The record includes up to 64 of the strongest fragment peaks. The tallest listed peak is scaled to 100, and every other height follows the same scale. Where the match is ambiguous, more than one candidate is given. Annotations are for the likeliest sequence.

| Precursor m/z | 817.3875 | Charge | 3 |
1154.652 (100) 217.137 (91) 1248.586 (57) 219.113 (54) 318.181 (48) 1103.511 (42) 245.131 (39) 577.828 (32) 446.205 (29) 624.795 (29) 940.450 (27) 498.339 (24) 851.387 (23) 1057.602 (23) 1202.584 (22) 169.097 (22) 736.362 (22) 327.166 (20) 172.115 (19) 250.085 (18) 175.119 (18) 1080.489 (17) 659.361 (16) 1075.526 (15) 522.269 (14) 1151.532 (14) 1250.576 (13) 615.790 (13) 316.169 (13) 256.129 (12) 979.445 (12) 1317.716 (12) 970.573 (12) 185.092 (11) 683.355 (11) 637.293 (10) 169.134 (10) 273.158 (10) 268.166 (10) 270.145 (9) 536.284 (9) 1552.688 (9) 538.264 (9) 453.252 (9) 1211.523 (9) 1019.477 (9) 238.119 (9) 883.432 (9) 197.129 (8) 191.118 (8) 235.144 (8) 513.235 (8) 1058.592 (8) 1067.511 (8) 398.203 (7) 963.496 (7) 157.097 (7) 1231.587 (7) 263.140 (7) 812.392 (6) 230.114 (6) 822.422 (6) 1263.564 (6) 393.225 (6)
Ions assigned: 1248.586 y11; 1103.511 b10; 624.795 y11^2; 940.450 b9; 851.387 y7; 1202.584 b11; 736.362 y6; 175.119 y1; 1080.489 y9; 1075.526 a10; 522.269 y4; 1151.532 y10; 615.790 y11-H2O^2; 979.445 y8; 683.355 b6; 637.293 y5; 268.166 internal-VPA; 270.145 internal-PAT; 536.284 b5; 883.432 b8; 398.203 internal-PATQ; 812.392 b7; 393.225 y3
Rank 1: VAEVHFEAGYVPATQDVDEFAR
Confidence: high
Formula: C110H160N28O36 | Calculated mass: 2449.1550 Da | Precursor mass error: -5.8 ppm | Bonds covered: 16 of 21 | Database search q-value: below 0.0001 | Species: Ruegeria pomeroyi | Precursor neutral mass: 2449.141 Da

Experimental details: Organisms in this study: Alteromonas macleodii and Ruegeria pomeroyi DSS-3. Conditions of this sample: strain: DSS-3; material: cells; medium: acetate. Proteins were cut into peptides with trypsin. The mass spectrometer used for acquisition was Orbitrap Fusion.